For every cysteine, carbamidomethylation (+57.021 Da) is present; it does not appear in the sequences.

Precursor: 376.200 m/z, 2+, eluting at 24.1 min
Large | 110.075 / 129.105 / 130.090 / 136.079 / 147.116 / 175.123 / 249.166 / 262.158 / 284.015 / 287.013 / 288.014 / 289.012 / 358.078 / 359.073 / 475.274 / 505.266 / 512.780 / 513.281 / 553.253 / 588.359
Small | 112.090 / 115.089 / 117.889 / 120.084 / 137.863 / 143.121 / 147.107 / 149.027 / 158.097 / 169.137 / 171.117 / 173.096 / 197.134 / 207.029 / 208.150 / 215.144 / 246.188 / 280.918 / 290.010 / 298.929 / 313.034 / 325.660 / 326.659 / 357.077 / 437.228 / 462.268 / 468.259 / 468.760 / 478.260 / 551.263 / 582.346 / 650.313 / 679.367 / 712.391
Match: YLVNN(deam)K
Conf.: 0.50
Alternative assignments: YLVN(deam)NK (prob. 0.10); something else (prob. 0.40)
The site of the modification is ambiguous.
Neutral mass: 750.385 Da
Matched peaks, assuming the first: none

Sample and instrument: The specimen is from Homo sapiens. Fragmentation: HCD.